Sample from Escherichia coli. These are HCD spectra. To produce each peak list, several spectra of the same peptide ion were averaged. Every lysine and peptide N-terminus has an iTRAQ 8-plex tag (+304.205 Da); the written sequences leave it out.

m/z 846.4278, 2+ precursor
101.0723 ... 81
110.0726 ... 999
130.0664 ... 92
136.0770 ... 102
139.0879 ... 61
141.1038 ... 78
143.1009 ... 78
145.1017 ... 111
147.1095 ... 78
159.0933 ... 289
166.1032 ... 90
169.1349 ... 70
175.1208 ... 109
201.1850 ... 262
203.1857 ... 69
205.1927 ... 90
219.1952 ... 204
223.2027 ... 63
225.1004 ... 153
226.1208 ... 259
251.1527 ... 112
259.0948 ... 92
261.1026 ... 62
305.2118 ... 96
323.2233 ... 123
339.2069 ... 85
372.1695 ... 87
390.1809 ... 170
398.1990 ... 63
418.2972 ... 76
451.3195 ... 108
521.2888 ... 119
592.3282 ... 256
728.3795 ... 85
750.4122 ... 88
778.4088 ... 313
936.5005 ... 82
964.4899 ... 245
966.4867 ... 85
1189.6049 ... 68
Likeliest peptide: SEAWWPQLHSF
Conf.: 0.99
PTMs: only the fixed ones
Formula: C74[13C]7H110N19[15N]O20
Explained intensity: 62%
Bond coverage: 6 of 10
Protein match: Asparagine synthetase B [glutamine-hydrolyzing] (asnB, P22106)
Taxon: Escherichia coli
Explained peaks:
110.0726,immonium H
778.4088,b4
159.0933,immonium W
226.1208,int PQ
592.3282,b3
964.4899,b5
390.1809,y3
225.1004,int HS
521.2888,b2
251.1527,int LH
305.2118,tag ion
750.4122,a4
372.1695,y3-18
339.2069,int PQL
728.3795,y6
936.5005,a5
101.0723,immonium Q
1189.6049,b7